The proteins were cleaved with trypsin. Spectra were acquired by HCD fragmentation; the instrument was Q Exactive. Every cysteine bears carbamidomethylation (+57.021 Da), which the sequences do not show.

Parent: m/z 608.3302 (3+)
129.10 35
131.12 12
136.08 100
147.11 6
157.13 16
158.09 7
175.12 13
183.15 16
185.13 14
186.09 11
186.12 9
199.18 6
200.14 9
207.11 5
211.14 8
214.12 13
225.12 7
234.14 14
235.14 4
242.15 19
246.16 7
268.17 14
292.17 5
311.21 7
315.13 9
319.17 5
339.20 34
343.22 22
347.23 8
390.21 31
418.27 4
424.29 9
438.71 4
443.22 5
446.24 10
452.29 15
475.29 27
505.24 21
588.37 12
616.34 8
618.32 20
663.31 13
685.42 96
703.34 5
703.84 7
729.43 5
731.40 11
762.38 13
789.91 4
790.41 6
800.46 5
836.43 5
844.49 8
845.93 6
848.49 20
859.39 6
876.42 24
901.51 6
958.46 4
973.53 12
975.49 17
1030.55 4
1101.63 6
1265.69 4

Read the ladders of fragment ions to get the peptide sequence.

Taking the precursor at m/z 608.3302 with its charge of 3+, we get a neutral mass of 1821.969 Da.

The y ions, taken from the C-terminus, build up from water plus a proton (19.018):
y1 147.11: +128.09 = K
y2 234.14: +87.03 = S
y3 347.23: +113.09 = L/I
y4 418.27: +71.04 = A
y5 475.29: +57.02 = G
y6 588.37: +113.08 = L/I
y7 685.42: +97.05 = P
y8 848.49: +163.07 = Y
Whole peptide (MH+) minus the last y ion: 974.49 = an unread stretch

Here is the b series, read from the N-terminus and starting from a proton (1.007):
b2 200.14: +199.13 = a gap that could be A + K
b4 443.22: +243.08 = a gap that could be D + Q, or E + N
b6 663.31: +220.09 = a gap that could be G + Y
b7 762.38: +99.07 = V
b8 876.42: +114.04 = N
b9 975.49: +99.07 = V

What the steps support is [199.13][243.08][220.09]VNVYPLGALSK; they leave the rest open. Mass does not tell L from I, so L stands for either.

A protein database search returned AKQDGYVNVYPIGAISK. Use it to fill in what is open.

AK accounts for the 199.13 gap (calc. 199.132).
QD accounts for the 243.08 gap (calc. 243.086).
GY accounts for the 220.09 gap (calc. 220.085).
Calculated mass 1821.962 Da; observed 1821.969 Da.

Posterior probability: 99%
Ion assignments:
  136.08 imm. Y
  685.42 y7
  129.10 y1-18
  339.20 internal PIGA
  475.29 y5
  876.42 b8
  343.22 y7^2
  848.49 y8
  242.15 internal IGA
  975.49 b9
  157.13 internal AI-28
  183.15 internal PI-28
  452.29 internal PIGAI
  268.17 internal PIG
  234.14 y2
  185.13 internal AI
  663.31 b6
  214.12 internal VN
  762.38 b7
  588.37 y6
  200.14 b2
  186.12 internal VN-28
  347.23 y3
  211.14 internal PI
  859.39 b8-17
  147.11 y1
  443.22 b4
  438.71 b8^2
  958.46 b9-17
  418.27 y4